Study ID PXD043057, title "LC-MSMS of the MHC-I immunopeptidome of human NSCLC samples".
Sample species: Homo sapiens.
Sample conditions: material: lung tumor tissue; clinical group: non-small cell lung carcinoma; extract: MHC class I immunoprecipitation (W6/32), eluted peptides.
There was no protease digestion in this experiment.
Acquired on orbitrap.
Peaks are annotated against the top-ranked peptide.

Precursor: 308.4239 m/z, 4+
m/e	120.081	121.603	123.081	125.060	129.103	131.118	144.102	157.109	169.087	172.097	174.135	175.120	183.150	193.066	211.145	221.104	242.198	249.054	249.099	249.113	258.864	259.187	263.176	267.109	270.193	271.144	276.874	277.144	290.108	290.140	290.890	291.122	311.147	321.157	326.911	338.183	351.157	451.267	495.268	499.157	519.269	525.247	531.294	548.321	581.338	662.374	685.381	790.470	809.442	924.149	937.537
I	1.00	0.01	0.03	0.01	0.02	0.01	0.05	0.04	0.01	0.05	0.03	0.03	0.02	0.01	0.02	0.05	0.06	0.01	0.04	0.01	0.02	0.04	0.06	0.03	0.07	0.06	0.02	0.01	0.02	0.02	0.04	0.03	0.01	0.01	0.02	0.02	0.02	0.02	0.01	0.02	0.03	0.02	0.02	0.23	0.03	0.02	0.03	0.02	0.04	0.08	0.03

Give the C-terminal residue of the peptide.
It is arginine (R).

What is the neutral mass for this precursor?
Neutral mass: 1229.666 Da; formula: (m/z − 1.00728) × 4.

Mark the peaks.
ion	m/z
y1 +R	175.120
y2 +Y	338.183
y3 +L	451.267
y4 +P	548.321
y5 +H	685.381
b2 +RL	270.193
y1-H2O	157.109
y2-NH3	321.157
y4-NH3	531.294
a2	242.198
internal PL-CO	183.150
internal PL	211.145
internal EH-H2O	249.099
internal EH	267.109
immonium F	120.081

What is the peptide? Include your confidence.
RLFEHPLYR (99%)